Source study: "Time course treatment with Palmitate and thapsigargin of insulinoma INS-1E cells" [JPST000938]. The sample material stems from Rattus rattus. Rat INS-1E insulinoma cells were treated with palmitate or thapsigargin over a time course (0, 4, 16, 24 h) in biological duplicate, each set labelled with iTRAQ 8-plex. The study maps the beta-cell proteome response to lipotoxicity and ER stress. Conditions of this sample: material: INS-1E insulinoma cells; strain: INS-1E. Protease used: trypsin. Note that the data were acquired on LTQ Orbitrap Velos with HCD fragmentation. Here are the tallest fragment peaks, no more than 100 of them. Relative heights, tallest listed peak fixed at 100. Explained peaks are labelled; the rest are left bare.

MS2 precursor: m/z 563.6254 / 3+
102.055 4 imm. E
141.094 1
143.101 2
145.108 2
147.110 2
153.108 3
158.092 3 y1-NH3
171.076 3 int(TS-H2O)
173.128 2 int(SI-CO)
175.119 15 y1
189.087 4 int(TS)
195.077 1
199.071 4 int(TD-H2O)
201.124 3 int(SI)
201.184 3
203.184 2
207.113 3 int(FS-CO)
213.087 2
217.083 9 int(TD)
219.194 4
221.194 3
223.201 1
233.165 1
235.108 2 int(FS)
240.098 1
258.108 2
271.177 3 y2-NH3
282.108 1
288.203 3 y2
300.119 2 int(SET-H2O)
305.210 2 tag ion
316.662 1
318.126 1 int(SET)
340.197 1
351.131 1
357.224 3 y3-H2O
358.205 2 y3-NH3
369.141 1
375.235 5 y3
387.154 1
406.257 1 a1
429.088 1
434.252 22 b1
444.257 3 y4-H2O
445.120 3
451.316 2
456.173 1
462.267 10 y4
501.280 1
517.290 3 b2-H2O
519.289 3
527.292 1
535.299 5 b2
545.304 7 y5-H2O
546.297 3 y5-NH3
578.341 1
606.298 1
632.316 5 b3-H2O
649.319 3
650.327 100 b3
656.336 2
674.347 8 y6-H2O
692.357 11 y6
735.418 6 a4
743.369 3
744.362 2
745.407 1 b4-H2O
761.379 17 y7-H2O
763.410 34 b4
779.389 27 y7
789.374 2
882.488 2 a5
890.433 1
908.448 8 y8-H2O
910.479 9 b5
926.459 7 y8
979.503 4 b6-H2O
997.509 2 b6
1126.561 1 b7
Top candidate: (+304.21)-ETDLFSETSSIR (confident, 99%)
Modifications: an iTRAQ 8-plex tag on the N-terminus | Molecular formula: C65[13C]7H117N18[15N]O27 | Calculated mass: 1687.8571 Da | Matched intensity: 85% | Bonds covered: 11 of 11 | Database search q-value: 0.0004